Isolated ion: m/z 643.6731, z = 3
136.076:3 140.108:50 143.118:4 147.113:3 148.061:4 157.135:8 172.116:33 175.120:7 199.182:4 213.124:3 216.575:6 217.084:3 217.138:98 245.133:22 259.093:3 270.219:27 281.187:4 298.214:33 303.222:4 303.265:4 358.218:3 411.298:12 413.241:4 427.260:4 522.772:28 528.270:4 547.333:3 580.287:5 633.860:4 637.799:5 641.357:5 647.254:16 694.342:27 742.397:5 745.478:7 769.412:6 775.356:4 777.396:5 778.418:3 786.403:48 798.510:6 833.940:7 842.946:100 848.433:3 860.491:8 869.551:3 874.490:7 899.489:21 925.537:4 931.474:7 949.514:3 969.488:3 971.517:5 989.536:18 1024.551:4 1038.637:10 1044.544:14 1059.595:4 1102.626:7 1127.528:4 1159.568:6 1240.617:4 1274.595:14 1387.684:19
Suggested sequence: MILK[Propionyl]IDDIRKPGESEE
Estimated confidence: 0.90
Chemical formula: C83H141N21O29S
Calculated monoisotopic mass: 1927.9925 Da
Precursor mass error: +2.6 ppm
Cleavages seen: 10 of 15
Stretches of unproven order: I8-R9, P11-E15
Fragment ions:
m/z 148.06: y1
m/z 217.08: int. ES
m/z 217.14: a2
m/z 245.13: b2
m/z 259.09: y2-H2O
m/z 270.22: int. LK[Propionyl]-CO
m/z 298.21: int. LK[Propionyl]
m/z 358.22: b3
m/z 411.30: int. ILK[Propionyl]
m/z 413.24: int. K[Propionyl]ID
m/z 522.77: y9++
m/z 528.27: int. K[Propionyl]IDD
m/z 580.29: y10++
m/z 637.80: y11++
m/z 647.25: y6
m/z 694.34: y12++
m/z 775.36: y7
m/z 777.40: y13-H2O++
m/z 786.40: y13++
m/z 833.94: y14-H2O++
m/z 842.95: y14++
m/z 899.49: y15++
m/z 1044.54: y9
m/z 1159.57: y10
m/z 1274.60: y11
m/z 1387.68: y12

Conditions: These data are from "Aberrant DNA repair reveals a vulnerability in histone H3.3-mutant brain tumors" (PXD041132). Species: Homo sapiens. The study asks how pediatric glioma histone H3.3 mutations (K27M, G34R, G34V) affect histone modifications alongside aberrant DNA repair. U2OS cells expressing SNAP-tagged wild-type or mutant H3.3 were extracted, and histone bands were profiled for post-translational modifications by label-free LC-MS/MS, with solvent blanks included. Sample details: strain: U2OS; material: cells (histone gel bands from total extract). For digestion, trypsin was used. Acquisition: HCD on Q Exactive HF.